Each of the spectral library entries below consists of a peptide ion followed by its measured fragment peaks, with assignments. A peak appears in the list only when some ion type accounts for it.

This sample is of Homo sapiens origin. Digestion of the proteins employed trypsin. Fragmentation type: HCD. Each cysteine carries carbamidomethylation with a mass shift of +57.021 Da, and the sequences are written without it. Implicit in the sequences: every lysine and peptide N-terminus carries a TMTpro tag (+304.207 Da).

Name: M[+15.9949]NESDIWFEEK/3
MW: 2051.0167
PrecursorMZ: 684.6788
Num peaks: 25
120.080 45 immonium F
159.091 100 immonium W
244.092 4 int. NE
249.123 9 int. FE-CO
277.117 7 int. FE
305.213 12 whole tag
451.318 39 y1+
452.248 13 b1+
502.292 4 b2-CH4SO+
562.350 7 y2-H2O+
566.290 10 b2+
580.360 32 y2+
691.392 8 y3-H2O+
695.333 7 b3+
709.402 32 y3+
782.364 4 b4+
833.393 38 b5-CH4SO+
856.470 23 y4+
879.379 3 b5-H2O+
897.391 66 b5+
946.476 11 b6-CH4SO+
982.481 3 a6+
1010.475 39 b6+
1042.547 4 y5+
1196.552 4 b7+
Estimated probability: 99%